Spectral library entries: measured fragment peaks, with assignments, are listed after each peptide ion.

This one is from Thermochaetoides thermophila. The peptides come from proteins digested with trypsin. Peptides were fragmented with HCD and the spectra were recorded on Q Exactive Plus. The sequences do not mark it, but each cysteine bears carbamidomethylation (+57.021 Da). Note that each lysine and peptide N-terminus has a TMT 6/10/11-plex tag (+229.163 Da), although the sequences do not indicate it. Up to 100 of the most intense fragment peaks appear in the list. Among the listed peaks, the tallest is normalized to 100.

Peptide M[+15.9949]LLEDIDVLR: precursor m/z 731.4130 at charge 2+
110.071 6
115.086 1
120.080 3
136.075 4
158.091 1 y_1-NH3
159.091 2
173.464 9
173.474 2
175.118 8 y_1
176.159 1
185.128 2
188.159 1
201.086 2
230.169 13 tag ion
248.180 4
259.091 2
271.176 2 y_2-NH3
288.202 1 y_2
313.206 2
330.127 1
343.252 1
359.211 2
365.238 2
372.280 2
376.274 12
377.204 2 b_1
387.270 12 y_3
394.719 2
400.276 1
426.235 1
426.291 2 b_2-CH4SO
430.237 4
447.310 1
456.337 2
472.293 2
479.773 6
490.320 1
526.798 1
527.299 2
529.354 2
536.315 3
539.336 11
539.380 1
568.402 1
571.833 2
586.371 1
600.335 1
615.380 9 y_5
629.838 2
636.342 3
641.356 2
660.427 1
664.372 10
668.417 2 b_4-CH4SO
690.411 1
691.901 1
698.912 6
699.412 100 parent-CH4SO++
702.399 10
722.409 1 parent-H2O++
723.898 3
729.432 1
748.391 1
783.443 10 b_5-CH4SO
788.434 11
831.440 6
847.441 3 b_5
852.461 1
859.468 21
859.946 3
908.493 1
910.490 1
913.457 2
917.482 4
930.544 1
942.480 1
952.500 1
958.537 20
960.482 3
972.533 3 y_8
1011.553 13 b_7-CH4SO
1018.544 1
1030.542 1
1031.522 5
1071.626 3
1075.551 4 b_7
1085.618 5 y_9
1102.561 4
1110.620 3 b_8-CH4SO
1142.654 2
1168.643 3
1215.641 1
1216.652 1
1222.680 1
1223.699 2 b_9-CH4SO
1225.669 1
1239.691 2
1240.693 9
1242.700 6
1304.691 2
Probability: 99%